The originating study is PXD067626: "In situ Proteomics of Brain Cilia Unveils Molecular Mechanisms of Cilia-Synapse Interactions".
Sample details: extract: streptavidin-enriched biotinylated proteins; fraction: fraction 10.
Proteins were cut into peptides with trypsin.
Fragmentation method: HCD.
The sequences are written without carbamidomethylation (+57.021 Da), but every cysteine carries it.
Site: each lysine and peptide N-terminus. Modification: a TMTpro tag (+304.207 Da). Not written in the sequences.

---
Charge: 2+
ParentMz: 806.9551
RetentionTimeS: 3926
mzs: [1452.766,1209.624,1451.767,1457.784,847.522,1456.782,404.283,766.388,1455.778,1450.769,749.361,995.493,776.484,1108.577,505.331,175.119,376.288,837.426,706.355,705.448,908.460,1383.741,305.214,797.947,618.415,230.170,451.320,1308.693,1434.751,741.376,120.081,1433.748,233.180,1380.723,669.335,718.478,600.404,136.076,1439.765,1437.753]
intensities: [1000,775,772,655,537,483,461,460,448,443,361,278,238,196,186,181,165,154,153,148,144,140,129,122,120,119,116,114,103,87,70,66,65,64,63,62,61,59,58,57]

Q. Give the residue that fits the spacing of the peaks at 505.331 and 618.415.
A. Difference 113.084, in line with leucine or isoleucine (L/I) (residue mass 113.084).

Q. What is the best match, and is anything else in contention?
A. VTLSAAPPSYFR 0.99

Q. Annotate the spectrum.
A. 120.081 is immonium F, 136.076 is immonium Y, 175.119 is y1+, 305.214 is tag ion, 376.288 is a1+, 404.283 is b1+, 505.331 is b2+, 600.404 is b3-H2O+, 618.415 is b3+, 669.335 is y5+, 705.448 is b4+, 749.361 is y6-NH3+, 766.388 is y6+, 776.484 is b5+, 797.947 is p-H2O++, 837.426 is y7+, 847.522 is b6+, 908.460 is y8+, 995.493 is y9+, 1108.577 is y10+, 1209.624 is y11+

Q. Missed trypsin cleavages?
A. No missed sites.

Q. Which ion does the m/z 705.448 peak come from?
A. The peak at m/z 705.448 is b4+: the first 4 residues (VTLS), charge 1+.

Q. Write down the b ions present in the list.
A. b1, b2, b3, b4, b5 and b6.

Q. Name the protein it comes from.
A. Spondin-1 (Spon1, Q8VCC9), residues 80 to 91 (shared; other genes: 1).